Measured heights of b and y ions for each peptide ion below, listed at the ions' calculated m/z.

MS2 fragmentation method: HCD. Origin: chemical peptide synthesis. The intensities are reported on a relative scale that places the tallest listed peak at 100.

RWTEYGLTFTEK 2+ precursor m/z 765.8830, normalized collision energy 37
1. 793.363; 100 b6+
2. 147.113; 75 y1+
3. 906.447; 72 b7+
4. 1007.495; 67 b8+
5. 377.203; 39 y3+
6. 573.278; 38 b4+
7. 276.155; 35 y2+
8. 504.251; 29 b8++
9. 1154.563; 22 b9+
10. 1384.653; 21 b11+
11. 736.341; 20 b5+
12. 524.271; 17 y4+
13. 1255.611; 12 b10+

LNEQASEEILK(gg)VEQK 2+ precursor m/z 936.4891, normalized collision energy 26
1. 1316.706; 100 y10+
2. 503.282; 78 y4+
3. 858.504; 74 y6+
4. 745.420; 71 y5+
5. 1387.743; 67 y11+
6. 404.214; 56 y3+
7. 1100.631; 49 y8+
8. 822.926; 41 y13++
9. 971.588; 41 y7+
10. 1229.674; 40 y9+
11. 556.273; 35 b5+
12. 357.177; 32 b3+
13. 879.947; 32 y14++
14. 228.134; 31 b2+
15. 485.235; 28 b4+
16. 1014.474; 28 b9+
17. 275.171; 24 y2+
18. 1369.696; 24 b11+
19. 901.390; 22 b8+
20. 1127.558; 19 b10+
21. 758.404; 18 y12++
22. 1468.764; 15 b12+
23. 1515.801; 13 y12+
24. 772.347; 10 b7+
25. 643.305; 9 b6+
26. 147.113; 8 y1+
27. 1644.844; 7 y13+
28. 1597.807; 5 b13+
29. 694.375; 4 y11++
30. 863.436; 4 b14++
31. 685.352; 3 b11++

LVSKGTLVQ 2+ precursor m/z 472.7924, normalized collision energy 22
1. 798.508; 100 b8+
2. 147.076; 83 y1+
3. 732.425; 83 y7+
4. 213.160; 33 b2+
5. 699.440; 33 b7+
6. 586.356; 17 b6+

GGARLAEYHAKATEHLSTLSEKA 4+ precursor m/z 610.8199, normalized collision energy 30
1. 531.602; 100 b15+++
2. 735.388; 72 y7+
3. 569.297; 67 b16+++
4. 655.352; 44 b7+
5. 598.308; 39 b17+++
6. 478.241; 33 b9++
7. 218.150; 28 y2+
8. 698.696; 28 b20+++
9. 796.900; 28 b15++
10. 818.416; 28 b8+
11. 631.990; 22 b18+++
12. 741.710; 22 b21+++
13. 743.399; 22 y14++
14. 848.472; 22 y8+
15. 513.759; 17 b10++
16. 595.976; 17 y16+++
17. 648.356; 17 y6+
18. 707.880; 17 y13++
19. 347.193; 11 y3+
20. 434.225; 11 y4+
21. 577.807; 11 b11++
22. 669.685; 11 b19+++
23. 728.371; 11 b14++
24. 853.442; 11 b16++

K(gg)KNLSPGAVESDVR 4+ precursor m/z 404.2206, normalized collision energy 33
1. 274.187; 100 y2+
2. 605.289; 41 y5+
3. 476.246; 34 y4+
4. 175.119; 21 y1+
5. 685.399; 16 b5+
6. 389.214; 14 y3+
7. 910.510; 10 b8+
8. 420.240; 9 b7++
9. 455.759; 9 b8++
10. 839.473; 9 b7+
11. 832.416; 8 y8+
12. 598.367; 5 b4+
13. 704.357; 5 y6+
14. 343.203; 4 b5++
15. 485.283; 3 b3+
16. 775.394; 3 y7+
17. 238.627; 2 y4++
18. 243.145; 2 b3++
19. 371.240; 2 b2+
20. 465.238; 2 y9++
21. 505.293; 1 b9++

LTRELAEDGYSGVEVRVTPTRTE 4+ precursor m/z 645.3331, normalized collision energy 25
1. 715.884; 100 y13++
2. 672.367; 59 y12++
3. 883.439; 32 y16++
4. 684.404; 22 b6+
5. 797.415; 22 y14++
6. 813.446; 18 b7+
7. 594.323; 16 y10++
8. 985.495; 15 b9+
9. 825.926; 12 y15++
10. 589.295; 11 y16+++
11. 531.946; 10 y14+++
12. 613.367; 10 b5+
13. 643.857; 10 y11++
14. 529.801; 8 y9++
15. 148.060; 7 y1+
16. 407.227; 7 b7++
17. 603.310; 7 y5+
18. 947.961; 7 y17++
19. 493.251; 6 b9++
20. 632.310; 6 y17+++
21. 574.783; 5 b10++
22. 464.740; 4 b8++
23. 477.591; 4 y13+++
24. 618.299; 4 b11++
25. 822.414; 4 y22+++
26. 342.706; 3 b6++
27. 500.283; 3 b4+
28. 788.731; 3 y21+++
29. 1148.558; 3 b10+
30. 215.139; 2 b2+
31. 307.187; 2 b5++
32. 928.473; 2 b8+
33. 480.267; 1 y8++
34. 655.989; 1 y18+++
35. 704.357; 1 y6+

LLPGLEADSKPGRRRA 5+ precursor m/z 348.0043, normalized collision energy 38
1. 348.200; 100 y9+++
2. 356.720; 57 y6++
3. 464.283; 30 y8++
4. 678.379; 28 y12++
5. 309.858; 22 y8+++
6. 227.175; 20 b2+
7. 420.767; 14 y7++
8. 381.250; 13 b4+
9. 246.156; 11 y2+
10. 521.797; 9 y9++
11. 238.149; 6 y6+++
12. 402.257; 6 y3+
13. 512.787; 5 b10++
14. 557.315; 5 y10++
15. 621.837; 4 y11++
16. 371.879; 3 y10+++
17. 712.432; 3 y6+
18. 280.847; 2 y7+++
19. 308.194; 2 y5++
20. 623.376; 2 b6+

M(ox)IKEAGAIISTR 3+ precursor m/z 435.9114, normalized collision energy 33
1. 476.283; 100 y4+
2. 363.199; 86 y3+
3. 717.360; 22 b7+
4. 175.119; 19 y1+
5. 589.367; 14 y5+
6. 646.323; 9 b6+
7. 276.167; 8 y2+
8. 830.444; 5 b8+
9. 238.645; 4 y4++
10. 459.256; 4 y9++
11. 261.127; 3 b2+
12. 518.264; 3 b4+
13. 359.184; 2 b7++
14. 660.404; 2 y6+
15. 323.665; 1 b6++
16. 389.222; 1 b3+

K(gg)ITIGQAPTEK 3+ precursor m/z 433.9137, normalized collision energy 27
1. 474.256; 100 y4+
2. 545.293; 66 y5+
3. 457.277; 60 b3+
4. 730.373; 57 y7+
5. 237.632; 31 y4++
6. 755.441; 28 b6+
7. 570.361; 24 b4+
8. 627.382; 22 b5+
9. 356.229; 17 b2+
10. 377.203; 15 y3+
11. 673.352; 12 y6+
12. 147.113; 10 y1+
13. 276.155; 10 y2+
14. 843.457; 9 y8+
15. 314.195; 6 b5++
16. 273.150; 5 y5++
17. 422.232; 3 y8++

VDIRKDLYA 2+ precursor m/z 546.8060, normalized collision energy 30
1. 439.758; 100 y7++
2. 502.282; 30 b8++
3. 253.118; 27 y2+
4. 840.494; 17 b7+
5. 727.410; 12 b6+
6. 215.103; 8 b2+
7. 420.751; 8 b7++
8. 497.272; 8 y8++
9. 364.208; 4 b6++
10. 878.509; 3 y7+
11. 993.536; 3 y8+
12. 484.288; 2 b4+
13. 612.383; 2 b5+
14. 765.425; 2 y6+
15. 609.324; 1 y5+
16. 1003.557; 1 b8+

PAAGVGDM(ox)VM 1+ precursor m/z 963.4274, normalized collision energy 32
1. 297.156; 100 b4+
2. 568.273; 70 b7+
3. 396.224; 66 b5+
4. 240.134; 42 b3+
5. 169.097; 27 b2+
6. 715.308; 25 b8+
7. 453.246; 19 b6+
8. 814.376; 18 b9+
9. 396.162; 10 y3+
10. 667.279; 9 y6+
11. 724.300; 9 y7+
12. 795.338; 7 y8+
13. 249.127; 3 y2+

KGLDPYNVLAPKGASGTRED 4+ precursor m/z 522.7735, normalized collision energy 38
1. 509.252; 100 y10++
2. 792.348; 94 y8+
3. 414.235; 50 b4+
4. 460.725; 38 y9++
5. 544.770; 38 y11++
6. 674.351; 32 b6+
7. 788.394; 32 b7+
8. 511.287; 31 b5+
9. 1017.496; 22 y10+
10. 920.443; 21 y9+
11. 601.312; 20 y12++
12. 186.124; 19 b2+
13. 664.290; 19 y6+
14. 299.208; 15 b3+
15. 789.400; 13 y15++
16. 577.258; 11 y5+
17. 735.327; 11 y7+
18. 887.462; 8 b8+
19. 650.846; 5 y13++
20. 707.868; 5 y14++
21. 1088.533; 5 y11+
22. 134.045; 4 y1+
23. 520.236; 3 y4+
24. 337.679; 2 b6++
25. 394.701; 2 b7++
26. 419.188; 2 y3+
27. 1201.617; 2 y12+
28. 339.837; 1 y10+++
29. 444.235; 1 b8++